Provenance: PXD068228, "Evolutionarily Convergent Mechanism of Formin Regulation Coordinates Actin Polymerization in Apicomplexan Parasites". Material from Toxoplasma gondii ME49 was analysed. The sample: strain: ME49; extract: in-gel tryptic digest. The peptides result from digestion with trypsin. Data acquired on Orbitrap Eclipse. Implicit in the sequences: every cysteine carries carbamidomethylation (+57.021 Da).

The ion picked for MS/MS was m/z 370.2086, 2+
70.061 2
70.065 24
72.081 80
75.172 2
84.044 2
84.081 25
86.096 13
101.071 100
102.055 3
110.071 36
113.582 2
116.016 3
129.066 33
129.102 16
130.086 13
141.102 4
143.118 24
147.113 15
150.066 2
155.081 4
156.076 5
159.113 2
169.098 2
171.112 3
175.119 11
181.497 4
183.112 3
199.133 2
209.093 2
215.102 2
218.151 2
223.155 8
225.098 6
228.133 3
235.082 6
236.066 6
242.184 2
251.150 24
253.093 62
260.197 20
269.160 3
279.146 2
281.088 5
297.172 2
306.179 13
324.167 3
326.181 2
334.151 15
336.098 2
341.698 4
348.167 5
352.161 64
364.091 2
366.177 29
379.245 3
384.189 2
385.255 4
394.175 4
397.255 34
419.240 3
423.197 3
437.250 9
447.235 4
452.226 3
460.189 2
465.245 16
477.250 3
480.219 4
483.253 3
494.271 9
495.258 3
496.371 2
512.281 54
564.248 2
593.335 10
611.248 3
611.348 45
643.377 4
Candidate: GAVDHLK
ID confidence: very high, 99%
Modified residues: none | Formula: C32H54N10O10 | Error: +0.3 ppm | Matched intensity: 81% | Protein: Uncharacterized protein (TGME49_309600, A0A125YR84) | Protein's organism: Toxoplasma gondii | Precursor neutral mass: 738.403 Da
Fragment annotation: 72.081 is V immonium, 84.081 is K-NH3 immonium, 86.096 is L/I immonium, 101.071 is a2, 110.071 is H immonium, 129.066 is b2, 129.102 is y1-H2O, 130.086 is y1-NH3, 143.118 is internal AV-CO, 147.113 is y1, 171.112 is internal AV, 215.102 is internal VD, 223.155 is internal HL-CO, 225.098 is internal DH-CO, 228.133 is b3, 242.184 is y2-H2O, 251.150 is internal HL, 253.093 is internal DH, 260.197 is y2, 297.172 is y5-H2O++, 306.179 is y5++, 341.698 is y6++, 352.161 is internal VDH, 366.177 is internal DHL, 379.245 is y3-H2O, 397.255 is y3, 423.197 is internal AVDH, 452.226 is a5, 465.245 is internal VDHL, 480.219 is b5, 494.271 is y4-H2O, 495.258 is y4-NH3, 512.281 is y4, 593.335 is y5-H2O, 611.348 is y5